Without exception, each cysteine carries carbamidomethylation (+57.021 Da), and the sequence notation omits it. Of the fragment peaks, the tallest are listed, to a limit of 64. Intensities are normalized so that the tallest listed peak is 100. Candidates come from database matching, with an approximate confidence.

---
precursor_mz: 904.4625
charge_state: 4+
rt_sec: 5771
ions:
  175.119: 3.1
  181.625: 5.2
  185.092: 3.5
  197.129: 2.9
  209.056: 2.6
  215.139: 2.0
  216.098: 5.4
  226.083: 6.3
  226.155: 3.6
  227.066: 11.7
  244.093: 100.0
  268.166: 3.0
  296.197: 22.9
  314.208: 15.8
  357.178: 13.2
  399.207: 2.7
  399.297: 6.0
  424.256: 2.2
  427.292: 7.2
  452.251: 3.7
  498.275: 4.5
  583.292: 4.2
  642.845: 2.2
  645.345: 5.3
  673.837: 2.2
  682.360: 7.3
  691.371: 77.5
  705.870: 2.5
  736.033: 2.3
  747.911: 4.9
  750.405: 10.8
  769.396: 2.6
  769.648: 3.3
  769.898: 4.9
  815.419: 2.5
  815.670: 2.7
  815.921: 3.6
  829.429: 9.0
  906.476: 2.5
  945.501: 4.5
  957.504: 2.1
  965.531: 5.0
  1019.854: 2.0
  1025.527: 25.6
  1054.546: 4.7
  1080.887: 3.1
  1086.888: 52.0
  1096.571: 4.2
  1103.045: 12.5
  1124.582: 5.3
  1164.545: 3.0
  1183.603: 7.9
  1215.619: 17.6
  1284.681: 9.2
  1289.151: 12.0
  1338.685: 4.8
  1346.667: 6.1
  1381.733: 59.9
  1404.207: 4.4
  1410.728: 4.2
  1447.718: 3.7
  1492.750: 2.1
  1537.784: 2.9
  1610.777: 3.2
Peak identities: 750.405 = y6, 965.531 = y8 +SK, 1096.571 = y9 +M, 1183.603 = y10 +S, 1346.667 = y11 +Y, 673.837 = y11²⁺, 1447.718 = y12 +T, 1610.777 = y13 +Y, 1103.045 = y19²⁺, 1215.619 = y21²⁺ +PK, 1289.151 = y22²⁺ +F, 1338.685 = y23²⁺ +V, 1404.207 = y24²⁺ +M, 1537.784 = y27²⁺ +PGL, 1025.527 = y27³⁺, 1054.546 = y28³⁺ +S, 1086.888 = y29³⁺ +P, 815.419 = y29⁴⁺, 1124.582 = y30³⁺ +I, 244.093 = b2 +DQ, 357.178 = b3 +I, 705.870 = b13²⁺, 226.083 = b2-H2O, 227.066 = b2-NH3, 216.098 = a2, 185.092 = internal-PS, 226.155 = internal-PK, 268.166 = internal-PGL, 399.207 = internal-PGLM, 452.251 = internal-PSPGL, 498.275 = internal-PGLMV, 583.292 = internal-PSPGLM, 645.345 = internal-PGLMVF, 815.670 = y29⁴⁺+i, 815.921 = y29⁴⁺+2i
Best hit: DQIPSPGLMVFPKPPSALEYTYSMSKPLTYEK
Estimated confidence: high, 99%
Molecular formula: C167H256N36O49S2
Monoisotopic mass: 3613.8088 Da
Error: +3.3 ppm
Matched intensity: 57%
Bonds covered: 16 of 31
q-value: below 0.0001
Residues whose order the peaks leave open: D1-Q2, P6-L8, P12-K13, P14-E19, S25-K26, P27-K32
Another precursor seems to contribute: LTVLPPELGNLDLTGQK (2+, m/z 904.51): 215.139 = b2, 314.208 = b3, 427.292 = b4, 945.501 = y9, 1284.681 = y12, 1381.733 = y13

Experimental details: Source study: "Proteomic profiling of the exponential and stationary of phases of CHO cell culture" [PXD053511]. Species of origin: Cricetulus griseus. The sample: strain: CHO-K1GS (non-antibody producing); material: cell pellet; medium: CD FortiCHO with 4 mM L-glutamine; treatment: cycloheximide before harvest; dose: 100 µg/ml for 5 min; time: 96 h (exponential phase). The digest was prepared with trypsin. Acquisition: HCD on Orbitrap Eclipse.